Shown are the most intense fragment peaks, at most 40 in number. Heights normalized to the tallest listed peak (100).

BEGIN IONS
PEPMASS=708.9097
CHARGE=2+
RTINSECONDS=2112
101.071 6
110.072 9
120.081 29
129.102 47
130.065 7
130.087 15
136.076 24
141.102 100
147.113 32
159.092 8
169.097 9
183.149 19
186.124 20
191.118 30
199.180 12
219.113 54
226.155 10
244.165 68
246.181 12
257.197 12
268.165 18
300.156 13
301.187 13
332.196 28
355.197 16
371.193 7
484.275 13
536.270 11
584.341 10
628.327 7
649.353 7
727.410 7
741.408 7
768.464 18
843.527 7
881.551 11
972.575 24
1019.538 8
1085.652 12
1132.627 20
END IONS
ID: (cam)-KVLADLAIYEPK, 45%; K(cam)VLADLAIYEPK, 40%
Protein's organism: Homo sapiens
Ions assigned for the leading candidate: {"147.11": "y1 +K", "244.17": "y2 +P", "536.27": "y4 +YE", "649.35": "y5 +I", "1019.54": "y9", "1132.63": "y10 +L", "186.12": "b1 +(cam)-K", "584.34": "b5", "768.46": "b7 +LA", "881.55": "b8 +I", "129.10": "y1-H2O", "130.09": "y1-NH3", "226.16": "y2-H2O", "355.20": "y3-H2O", "268.17": "b2-NH3", "257.20": "a2", "300.16": "int LAD", "371.19": "int ADLA", "136.08": "immonium Y"}

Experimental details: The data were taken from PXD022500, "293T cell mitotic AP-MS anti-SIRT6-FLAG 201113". The biological source of the sample is Homo sapiens. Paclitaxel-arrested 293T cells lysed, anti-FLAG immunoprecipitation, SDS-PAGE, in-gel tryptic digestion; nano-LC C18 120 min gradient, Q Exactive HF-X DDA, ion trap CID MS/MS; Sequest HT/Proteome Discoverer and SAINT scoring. The sample: strain: HEK293T; material: cells; treatment: paclitaxel (mitotic arrest); time: mitosis; medium: DMEM with 10% fetal bovine serum; extract: anti-FLAG immunoprecipitation, in-gel digest. Proteolysis was carried out with trypsin. Peptide fragmentation: HCD.